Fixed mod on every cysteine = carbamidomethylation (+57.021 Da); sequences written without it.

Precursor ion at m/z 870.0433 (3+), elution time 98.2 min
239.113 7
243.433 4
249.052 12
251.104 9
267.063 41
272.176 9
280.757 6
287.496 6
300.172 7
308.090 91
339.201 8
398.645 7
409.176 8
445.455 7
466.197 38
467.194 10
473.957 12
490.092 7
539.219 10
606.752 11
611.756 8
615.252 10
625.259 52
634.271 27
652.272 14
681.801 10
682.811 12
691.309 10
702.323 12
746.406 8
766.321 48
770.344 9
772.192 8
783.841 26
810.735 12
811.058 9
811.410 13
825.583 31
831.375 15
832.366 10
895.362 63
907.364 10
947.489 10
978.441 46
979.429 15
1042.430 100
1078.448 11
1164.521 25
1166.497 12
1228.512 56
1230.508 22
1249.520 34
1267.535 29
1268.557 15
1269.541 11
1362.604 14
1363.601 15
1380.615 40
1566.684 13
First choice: DYM(+15.99)SGHSLSTATLWFENWGM(+15.99)DK
ID confidence: 85%
Lower-ranked matches: something unlisted 15%
PTMs: oxidation on M3 and oxidation on M20
Calculated monoisotopic mass: 2607.1046 Da
Bond coverage: 9 of 21
Peaks accounted for: a2 251.10, int. LW-CO 272.18, int. LW 300.17, y3 409.18, y4 466.20, b10-H2O++ 539.22, b12-H2O++ 625.26, b12++ 634.27, y5 652.27, b13-H2O++ 681.80, y6-CH4SO 702.32, y6 766.32, b14++ 783.84, y7 895.36, b8 907.36, y8 1042.43, y9-CH4SO 1164.52, y9 1228.51, b12-H2O 1249.52, b12 1267.54, b13-H2O 1362.60, b13-H2O iso1 1363.60, b13 1380.62, b14 1566.68

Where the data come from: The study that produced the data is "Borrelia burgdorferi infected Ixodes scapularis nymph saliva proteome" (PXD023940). The sample: organism: Ixodes scapularis; material: saliva. The digesting enzyme was trypsin. Run on Q Exactive.